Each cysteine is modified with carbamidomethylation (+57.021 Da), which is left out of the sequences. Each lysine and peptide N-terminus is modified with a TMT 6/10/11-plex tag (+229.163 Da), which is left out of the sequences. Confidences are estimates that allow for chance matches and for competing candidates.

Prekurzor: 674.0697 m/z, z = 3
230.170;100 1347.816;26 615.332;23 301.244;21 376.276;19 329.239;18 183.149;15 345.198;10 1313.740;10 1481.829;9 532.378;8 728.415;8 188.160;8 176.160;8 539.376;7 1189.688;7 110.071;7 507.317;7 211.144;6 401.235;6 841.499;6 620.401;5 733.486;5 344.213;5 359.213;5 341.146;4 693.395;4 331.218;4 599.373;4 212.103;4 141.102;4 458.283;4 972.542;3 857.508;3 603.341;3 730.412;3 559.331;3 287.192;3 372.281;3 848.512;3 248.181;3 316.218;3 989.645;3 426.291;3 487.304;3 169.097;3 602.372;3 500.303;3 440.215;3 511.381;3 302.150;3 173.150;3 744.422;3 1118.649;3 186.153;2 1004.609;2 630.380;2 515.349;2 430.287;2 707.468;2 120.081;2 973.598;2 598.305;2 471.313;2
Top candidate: VPIPAPNEVLNDRK (99%)
Theoretical neutral mass: 2019.1883 Da | Source protein: pre-mRNA 3' end processing protein WDR33 (WDR33, Q9C0J8) | Species: Homo sapiens | Precursor neutral mass: 2019.187 Da
Peak annotations:
230.170 → intact tag
301.244 → a1
329.239 → b1
341.146 → int. PNE
376.276 → y1
426.291 → b2
440.215 → int. PNEV
487.304 → y6++
511.381 → a3
515.349 → y2-NH3
532.378 → y2
539.376 → b3
630.380 → y3-NH3
707.468 → b5
744.422 → y4-NH3
857.508 → y5-NH3
973.598 → y6
1313.740 → y9
1481.829 → y11

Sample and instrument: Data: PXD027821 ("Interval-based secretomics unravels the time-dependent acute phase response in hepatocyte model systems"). Taxon: Homo sapiens. Conditions of this sample: material: secretome (cell culture supernatant). Protein cleavage by trypsin. The mass spectrometer was Q Exactive.